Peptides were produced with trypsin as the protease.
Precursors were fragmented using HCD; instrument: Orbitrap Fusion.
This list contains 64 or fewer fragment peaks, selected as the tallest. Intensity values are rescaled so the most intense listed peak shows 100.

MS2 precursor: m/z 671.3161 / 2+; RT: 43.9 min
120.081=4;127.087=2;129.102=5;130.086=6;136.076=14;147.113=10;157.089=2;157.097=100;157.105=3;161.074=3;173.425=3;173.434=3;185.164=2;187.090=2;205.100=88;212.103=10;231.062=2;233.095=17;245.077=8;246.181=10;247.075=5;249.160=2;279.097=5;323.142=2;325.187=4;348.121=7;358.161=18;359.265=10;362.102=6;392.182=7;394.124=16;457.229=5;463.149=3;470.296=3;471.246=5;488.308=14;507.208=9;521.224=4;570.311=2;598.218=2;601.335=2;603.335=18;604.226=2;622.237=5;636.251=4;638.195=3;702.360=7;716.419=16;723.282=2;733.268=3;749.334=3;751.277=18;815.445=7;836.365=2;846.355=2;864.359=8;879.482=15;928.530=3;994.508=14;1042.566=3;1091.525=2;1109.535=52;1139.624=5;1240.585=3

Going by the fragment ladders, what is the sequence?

The precursor ion (m/z 671.3161, charge 2+) has a neutral mass of 1340.618 Da.

From a start of water plus a proton (19.018), the y ions read from the C-terminal end:
y1 147.113: +128.095 = K
y2 246.181: +99.068 = V
y3 359.265: +113.084 = L/I
y4 488.308: +129.043 = E
y5 603.335: +115.027 = D
y6 716.419: +113.084 = L/I
y7 879.482: +163.063 = Y
y8 994.508: +115.026 = D
y9 1109.535: +115.027 = D
y10 1240.585: +131.050 = M
From the end of the y ladder to the whole peptide (MH+): 101.04 = T

b ladder, starting at 1.007 for a proton, read from the N-terminus:
b2 233.095: +232.088 = tentatively M + T, order unknown
b3 348.121: +115.026 = D
b4 463.149: +115.028 = D

The assignment is TMDDYIDELVK, and calculation gives its mass as 1340.617 Da. The masses do not tell L from I, so that choice is not read from the ladders.

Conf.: 99%
Peak identities:
mz,ion
129.10,y1-H2O
130.09,y1-NH3
136.08,Y immonium
147.11,y1
205.10,a2
231.06,internal-DD
233.10,b2
245.08,internal-DE
246.18,y2
247.08,internal-MD
279.10,internal-DY
348.12,b3
358.16,internal-IDE
359.27,y3
362.10,internal-MDD
392.18,internal-DYI
394.12,internal-DDY
457.23,internal-DELV
463.15,b4
470.30,y4-H2O
471.25,internal-IDEL
488.31,y4
507.21,internal-DDYI
521.22,internal-YIDE
603.34,y5
716.42,y6
879.48,y7
994.51,y8
1091.53,y9-H2O
1109.54,y9
1240.59,y10